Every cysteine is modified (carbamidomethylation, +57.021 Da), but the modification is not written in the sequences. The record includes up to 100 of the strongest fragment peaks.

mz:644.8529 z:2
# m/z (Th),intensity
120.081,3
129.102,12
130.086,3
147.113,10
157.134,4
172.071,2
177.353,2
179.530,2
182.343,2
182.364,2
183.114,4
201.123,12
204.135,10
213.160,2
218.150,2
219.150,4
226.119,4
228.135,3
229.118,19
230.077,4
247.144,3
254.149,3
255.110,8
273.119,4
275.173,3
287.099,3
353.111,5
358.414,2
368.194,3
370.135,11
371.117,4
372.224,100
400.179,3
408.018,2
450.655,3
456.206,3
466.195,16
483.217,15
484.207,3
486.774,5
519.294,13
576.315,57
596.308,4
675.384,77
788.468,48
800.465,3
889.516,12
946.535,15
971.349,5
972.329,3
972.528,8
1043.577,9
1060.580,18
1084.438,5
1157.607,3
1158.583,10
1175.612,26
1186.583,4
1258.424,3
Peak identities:
120.081: immonium F
129.102: y1-H2O
130.086: y1-NH3
147.113: y1
172.071: internal NG
201.123: a2
213.160: internal IV
218.150: y2
226.119: internal PGA
229.118: b2
230.077: internal DN
255.110: internal NGT-H2O
273.119: internal NGT
275.173: y3
287.099: internal DNG
372.224: y4
400.179: b4
483.217: b5-H2O
484.207: b5-NH3
519.294: y5
576.315: y6
596.308: b6-H2O
675.384: y7
788.468: y8
889.516: y9
946.535: y10
1060.580: y11
1157.607: y12-H2O
1158.583: y12-NH3
1175.612: y12
Putative peptide: IDNGTIVGFPGAK
Estimated confidence: 90%
Other contenders: none found
Mods: none | Theoretical neutral mass: 1287.6823 Da | Mass error: +6.9 ppm | Explained intensity: 79% | Bonds covered: 12 of 12 | Protein match: glutamate dehydrogenase [NAD(P)(+)] (LOC113496832, A0A7E5VUR1) | Location: 349-361 | Organism: Trichoplusia ni | Precursor neutral mass: 1287.691 Da | Residues whose order the peaks leave open: none

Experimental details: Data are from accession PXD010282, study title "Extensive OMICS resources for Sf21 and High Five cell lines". The study covers Spodoptera frugiperda and Trichoplusia ni. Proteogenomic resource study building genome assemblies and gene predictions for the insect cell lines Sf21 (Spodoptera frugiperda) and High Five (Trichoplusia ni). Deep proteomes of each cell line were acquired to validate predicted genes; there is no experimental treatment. Sample details: strain: High Five; material: cells; extract: tryptic peptides, high pH reversed-phase prefractionated; method: MaxQuant Andromeda peak list, HCD FTMS. Peptides were produced with trypsin as the protease. Multiply charged fragments may be listed at their singly charged m/z, since the data were charge-deconvoluted.